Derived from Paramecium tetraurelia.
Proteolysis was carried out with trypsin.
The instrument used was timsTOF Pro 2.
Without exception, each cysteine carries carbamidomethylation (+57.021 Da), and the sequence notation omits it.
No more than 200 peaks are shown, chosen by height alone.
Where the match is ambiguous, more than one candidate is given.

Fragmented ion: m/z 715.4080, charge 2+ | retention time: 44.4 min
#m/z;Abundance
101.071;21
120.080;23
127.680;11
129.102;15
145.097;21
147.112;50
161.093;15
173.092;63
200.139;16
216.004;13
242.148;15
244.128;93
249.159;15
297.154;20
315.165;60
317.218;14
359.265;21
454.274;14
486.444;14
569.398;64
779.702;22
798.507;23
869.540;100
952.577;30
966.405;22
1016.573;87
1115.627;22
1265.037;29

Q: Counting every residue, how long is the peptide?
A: 14 residues long.

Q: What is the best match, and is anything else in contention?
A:
1) TAAAVM(ox)AQTPILVK	0.99

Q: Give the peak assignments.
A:
y1	147.11
y3	359.27
y5	569.40
y7	798.51
y8	869.54
y9	1016.57
b2	173.09
b3	244.13
b4	315.17
y1-H2O	129.10
y9-CH4SO	952.58
b4-H2O	297.15
a2	145.10
int AAV	242.15
Q immonium	101.07

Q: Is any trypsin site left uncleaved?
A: Zero missed sites.

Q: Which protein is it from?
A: Sulfide:quinone oxidoreductase, mitochondrial (GSPATT00026170001, A0EEV6), residues 322 to 335; number of other genes with the same peptide: 1.